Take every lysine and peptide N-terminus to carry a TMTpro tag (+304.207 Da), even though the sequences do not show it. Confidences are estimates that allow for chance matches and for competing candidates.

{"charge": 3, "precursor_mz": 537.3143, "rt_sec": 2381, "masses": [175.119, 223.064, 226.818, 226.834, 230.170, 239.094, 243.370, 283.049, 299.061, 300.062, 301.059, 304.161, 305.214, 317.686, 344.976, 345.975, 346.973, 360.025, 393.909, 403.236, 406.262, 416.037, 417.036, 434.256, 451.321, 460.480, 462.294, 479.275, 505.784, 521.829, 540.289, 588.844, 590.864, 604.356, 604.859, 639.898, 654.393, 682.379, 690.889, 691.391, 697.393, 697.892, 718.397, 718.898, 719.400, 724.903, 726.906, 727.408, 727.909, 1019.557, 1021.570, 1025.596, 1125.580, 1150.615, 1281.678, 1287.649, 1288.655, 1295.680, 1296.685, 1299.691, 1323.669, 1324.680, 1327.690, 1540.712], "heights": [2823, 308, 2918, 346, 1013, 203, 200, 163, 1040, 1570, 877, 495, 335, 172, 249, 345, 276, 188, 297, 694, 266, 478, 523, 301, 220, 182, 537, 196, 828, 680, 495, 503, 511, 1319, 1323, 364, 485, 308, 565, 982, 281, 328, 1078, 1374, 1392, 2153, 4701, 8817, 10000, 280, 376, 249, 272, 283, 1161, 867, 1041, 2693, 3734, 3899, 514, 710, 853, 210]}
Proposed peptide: EKGFHVER
Confidence: probable
Modified residues: only the fixed ones; Monoisotopic mass: 1608.9233 Da; Precursor mass error: -1.4 ppm; Share of listed intensity explained: 12%; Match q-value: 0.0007; Measured neutral mass: 1608.921 Da
Matched peaks: [(175.119, "y1"), (304.161, "y2"), (305.214, "whole tag"), (406.262, "a1"), (434.256, "b1"), (462.294, "b3++"), (540.289, "y4"), (588.844, "y7++"), (604.356, "b5++"), (604.859, "b5++ isotope")]

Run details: Proteins were digested with trypsin. Mass spectrometer used: Orbitrap Fusion Lumos.